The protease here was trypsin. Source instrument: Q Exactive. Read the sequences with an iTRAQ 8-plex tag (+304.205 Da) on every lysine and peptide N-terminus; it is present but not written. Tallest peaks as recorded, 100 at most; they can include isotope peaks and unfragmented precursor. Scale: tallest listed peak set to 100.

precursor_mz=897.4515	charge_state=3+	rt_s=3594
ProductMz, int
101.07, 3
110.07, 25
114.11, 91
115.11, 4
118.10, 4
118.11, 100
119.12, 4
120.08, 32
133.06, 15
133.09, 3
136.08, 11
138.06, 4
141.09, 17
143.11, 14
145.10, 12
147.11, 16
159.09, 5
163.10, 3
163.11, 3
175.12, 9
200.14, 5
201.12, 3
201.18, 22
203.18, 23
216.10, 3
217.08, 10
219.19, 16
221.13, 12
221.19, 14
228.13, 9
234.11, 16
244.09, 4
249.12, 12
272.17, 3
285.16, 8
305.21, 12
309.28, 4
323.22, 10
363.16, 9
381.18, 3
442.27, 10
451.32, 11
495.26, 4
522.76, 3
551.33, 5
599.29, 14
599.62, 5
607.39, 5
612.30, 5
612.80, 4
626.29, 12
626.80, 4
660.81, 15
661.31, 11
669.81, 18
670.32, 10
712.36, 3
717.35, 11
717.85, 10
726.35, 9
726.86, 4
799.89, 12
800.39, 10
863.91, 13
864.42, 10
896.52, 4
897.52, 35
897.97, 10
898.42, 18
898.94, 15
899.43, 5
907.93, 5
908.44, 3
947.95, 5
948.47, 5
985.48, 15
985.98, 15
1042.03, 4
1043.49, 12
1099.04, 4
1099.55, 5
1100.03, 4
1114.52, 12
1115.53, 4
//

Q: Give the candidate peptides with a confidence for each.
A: HSLGDNDAHSIFQSVGINIFTN
Certainty: confident, 99%
Alternative assignments: nothing close

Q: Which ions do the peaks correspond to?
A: immonium Q = 101.07, immonium H = 110.07, reporter ion = 114.11, reporter ion = 115.11, reporter ion = 118.10, reporter ion = 118.11, reporter ion = 119.12, y1 = 133.06, internal SL = 201.12, y2-H2O = 216.10, y2-NH3 = 217.08, y2 = 234.11, internal GIN = 285.16, cleaved tag = 305.21, y3-H2O = 363.16, y3 = 381.18, b1 = 442.27, b9(2+) = 626.29, b9(2+) iso1 = 626.80, b10-H2O(2+) = 660.81, b10-H2O(2+) iso1 = 661.31, b10(2+) = 669.81, b11-H2O(2+) = 717.35, b11-H2O(2+) iso1 = 717.85, b11(2+) = 726.35, b11(2+) iso1 = 726.86, b12(2+) = 799.89, b13(2+) = 863.91, b13(2+) iso1 = 864.42, b15-H2O(2+) = 947.95, b15-NH3(2+) = 948.47, b16(2+) = 985.48, b16(2+) iso1 = 985.98, b17(2+) = 1042.03, b7 = 1043.49, b18(2+) = 1099.04, b8 = 1114.52, b8 iso1 = 1115.53

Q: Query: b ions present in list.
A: b1, b7, b8, b9, b10, b11, b12, b13, b16, b17 and b18.

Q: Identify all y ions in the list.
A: y1, y2 and y3.